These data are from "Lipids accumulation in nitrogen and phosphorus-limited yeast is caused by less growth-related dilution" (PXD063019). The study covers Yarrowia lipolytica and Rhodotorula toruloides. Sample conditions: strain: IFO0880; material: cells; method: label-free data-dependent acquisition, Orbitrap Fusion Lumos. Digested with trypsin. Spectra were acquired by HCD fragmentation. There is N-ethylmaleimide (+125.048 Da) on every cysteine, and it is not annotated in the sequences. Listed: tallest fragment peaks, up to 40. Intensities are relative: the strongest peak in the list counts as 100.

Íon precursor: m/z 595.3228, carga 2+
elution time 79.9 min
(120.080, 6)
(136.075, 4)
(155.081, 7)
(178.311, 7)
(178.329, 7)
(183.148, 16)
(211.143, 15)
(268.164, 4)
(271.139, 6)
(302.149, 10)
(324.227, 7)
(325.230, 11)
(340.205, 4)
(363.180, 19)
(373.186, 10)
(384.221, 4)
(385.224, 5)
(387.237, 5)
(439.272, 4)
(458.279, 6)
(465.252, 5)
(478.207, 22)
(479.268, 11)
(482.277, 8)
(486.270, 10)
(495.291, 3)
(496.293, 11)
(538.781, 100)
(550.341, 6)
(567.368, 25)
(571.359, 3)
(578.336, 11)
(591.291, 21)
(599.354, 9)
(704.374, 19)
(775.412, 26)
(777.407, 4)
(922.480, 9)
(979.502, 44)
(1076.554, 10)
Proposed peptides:
- LPGFALLDGMR	99%
Mass error: -1.2 ppm
Intensity explained: 71%
Cleavages seen: 8 of 10
Measured neutral mass: 1188.631 Da
Residues the ladder does not order: G9-R11
Peak annotations: F immonium at 120.080 | int PG at 155.081 | a2 at 183.148 | b2 at 211.143 | b3 at 268.164 | int PGF at 302.149 | y3 at 363.180 | int PGFA at 373.186 | a5 at 458.279 | y4 at 478.207 | b5 at 486.270 | y10^2 at 538.781 | a6 at 571.359 | y5 at 591.291 | b6 at 599.354 | y6 at 704.374 | y7 at 775.412 | y8 at 922.480 | y9 at 979.502 | y10 at 1076.554